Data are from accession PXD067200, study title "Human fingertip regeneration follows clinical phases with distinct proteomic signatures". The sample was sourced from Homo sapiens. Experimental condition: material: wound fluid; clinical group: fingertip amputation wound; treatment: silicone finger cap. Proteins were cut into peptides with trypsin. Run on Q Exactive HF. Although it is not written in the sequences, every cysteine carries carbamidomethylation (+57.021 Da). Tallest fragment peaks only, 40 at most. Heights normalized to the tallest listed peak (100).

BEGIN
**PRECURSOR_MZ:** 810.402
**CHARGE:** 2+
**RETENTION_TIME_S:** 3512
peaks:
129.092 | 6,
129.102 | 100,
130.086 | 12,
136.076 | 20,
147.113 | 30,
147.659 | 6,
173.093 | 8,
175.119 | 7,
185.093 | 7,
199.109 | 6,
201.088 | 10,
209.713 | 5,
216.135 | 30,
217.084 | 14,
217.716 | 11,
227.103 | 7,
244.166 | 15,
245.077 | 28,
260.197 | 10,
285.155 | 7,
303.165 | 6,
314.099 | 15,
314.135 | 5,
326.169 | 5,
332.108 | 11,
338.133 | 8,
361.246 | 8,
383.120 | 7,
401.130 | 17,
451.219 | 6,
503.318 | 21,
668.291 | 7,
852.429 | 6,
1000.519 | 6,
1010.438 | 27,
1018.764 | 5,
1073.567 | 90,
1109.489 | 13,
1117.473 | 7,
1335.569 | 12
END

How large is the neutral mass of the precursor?
In daltons, 1618.789, from (m/z − 1.00728) × 2.

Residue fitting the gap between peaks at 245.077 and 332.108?
The residue matching the gap of 87.031 is serine (S), residue mass 87.032.

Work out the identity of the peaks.
147.11 y1, 260.20 y2, 361.25 y3, 503.32 y5, 1073.57 y10, 245.08 b2, 332.11 b3, 1117.47 b10, 129.10 y1-H2O, 130.09 y1-NH3, 314.10 b3-H2O, 401.13 b4-H2O, 217.08 a2, 173.09 internal AT, 216.14 internal SK, 285.16 internal SSK-H2O, 303.17 internal SSK

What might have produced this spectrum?
DESSKPNMIDAATLK (0.99)

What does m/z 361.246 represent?
That peak, m/z 361.246, is y3: the last 3 residues (TLK), charge 1+.

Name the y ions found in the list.
y1, y2, y3, y5 and y10.

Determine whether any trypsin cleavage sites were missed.
No, none.